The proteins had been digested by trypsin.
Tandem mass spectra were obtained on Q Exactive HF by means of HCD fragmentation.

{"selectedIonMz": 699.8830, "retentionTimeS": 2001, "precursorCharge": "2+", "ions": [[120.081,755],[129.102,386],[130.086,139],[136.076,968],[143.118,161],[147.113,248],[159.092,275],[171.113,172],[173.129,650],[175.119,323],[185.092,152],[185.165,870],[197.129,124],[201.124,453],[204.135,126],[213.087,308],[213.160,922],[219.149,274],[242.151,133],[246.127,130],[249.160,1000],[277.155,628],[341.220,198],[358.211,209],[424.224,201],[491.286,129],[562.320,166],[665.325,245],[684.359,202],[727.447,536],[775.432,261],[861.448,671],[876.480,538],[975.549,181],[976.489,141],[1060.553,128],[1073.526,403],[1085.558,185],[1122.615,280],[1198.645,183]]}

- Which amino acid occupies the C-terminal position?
  Lysine (K)

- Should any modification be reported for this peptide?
  None to report.

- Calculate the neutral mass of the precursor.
  1397.751 Da, the result of (m/z minus 1.00728) times 2.

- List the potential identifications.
  YIFVTGGVASSLGK (confidence 0.99)

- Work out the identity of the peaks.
  147.113: y1 +K
204.135: y2 +G
491.286: y5 +SSL
562.320: y6 +A
775.432: y9 +GGV
876.480: y10 +T
975.549: y11 +V
1122.615: y12 +F
277.155: b2 +YI
424.224: b3 +F
129.102: y1-H2O
130.086: y1-NH3
249.160: a2
120.081: imm F
136.076: imm Y